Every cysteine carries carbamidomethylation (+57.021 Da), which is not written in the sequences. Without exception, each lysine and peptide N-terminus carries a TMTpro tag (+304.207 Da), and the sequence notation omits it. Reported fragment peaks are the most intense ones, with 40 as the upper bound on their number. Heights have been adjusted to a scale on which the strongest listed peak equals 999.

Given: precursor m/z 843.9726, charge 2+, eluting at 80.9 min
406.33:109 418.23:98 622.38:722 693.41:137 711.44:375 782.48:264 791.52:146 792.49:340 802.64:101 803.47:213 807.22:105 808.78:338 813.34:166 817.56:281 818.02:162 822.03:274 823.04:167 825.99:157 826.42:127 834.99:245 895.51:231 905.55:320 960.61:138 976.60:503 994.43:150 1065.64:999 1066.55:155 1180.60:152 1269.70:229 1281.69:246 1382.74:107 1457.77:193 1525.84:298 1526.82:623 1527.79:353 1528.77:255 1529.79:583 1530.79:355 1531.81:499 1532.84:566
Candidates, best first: {"TTDAVLAPLYYR": "99%"}
PTMs: only the fixed ones
Elemental formula: C72[13C]7H124N16[15N]2O22
Calculated monoisotopic mass: 1685.9313 Da
Mass error: -0.4 ppm
Backbone bonds with an ion: 7 of 11
Precursor neutral mass: 1685.931 Da
Order not shown by the fragments: P8-R12
Peak labels:
1065.64	y9
622.38	b3
976.60	b7
711.44	y5
792.49	b5
905.55	b6
782.48	y6
1281.69	y11
834.99	precursor-H2O++
895.51	y7
1066.55	y9 13C
1180.60	y10
693.41	b4
406.33	b1

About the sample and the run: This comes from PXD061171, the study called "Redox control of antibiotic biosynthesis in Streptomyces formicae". The biological material was derived from Streptomyces formicae. Sample details: material: whole-cell biomass; medium: SFM agar; time: 5 days growth. Enzyme used for proteolysis: trypsin. Acquisition details: instrument Orbitrap Eclipse, fragmentation CID. Low-resolution MS/MS; allow 0.5 m/z on fragment masses.